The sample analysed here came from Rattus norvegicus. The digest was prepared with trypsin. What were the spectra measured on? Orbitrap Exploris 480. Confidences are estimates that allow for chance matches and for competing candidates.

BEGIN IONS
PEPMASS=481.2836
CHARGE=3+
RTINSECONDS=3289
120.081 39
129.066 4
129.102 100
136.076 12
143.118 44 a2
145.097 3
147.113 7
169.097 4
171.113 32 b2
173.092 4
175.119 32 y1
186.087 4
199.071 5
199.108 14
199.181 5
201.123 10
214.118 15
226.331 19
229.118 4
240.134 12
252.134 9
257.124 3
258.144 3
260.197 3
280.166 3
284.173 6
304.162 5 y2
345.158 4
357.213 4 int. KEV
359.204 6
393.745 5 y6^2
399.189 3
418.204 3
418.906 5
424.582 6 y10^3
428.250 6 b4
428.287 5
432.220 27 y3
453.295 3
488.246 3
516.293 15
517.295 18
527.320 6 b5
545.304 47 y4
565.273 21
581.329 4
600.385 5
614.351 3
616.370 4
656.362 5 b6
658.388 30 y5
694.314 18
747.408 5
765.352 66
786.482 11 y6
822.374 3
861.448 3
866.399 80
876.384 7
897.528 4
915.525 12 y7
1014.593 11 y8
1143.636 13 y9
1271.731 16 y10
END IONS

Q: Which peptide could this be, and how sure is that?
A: GLKEVEKLIQER
Certainty: very high
Competing matches: none in contention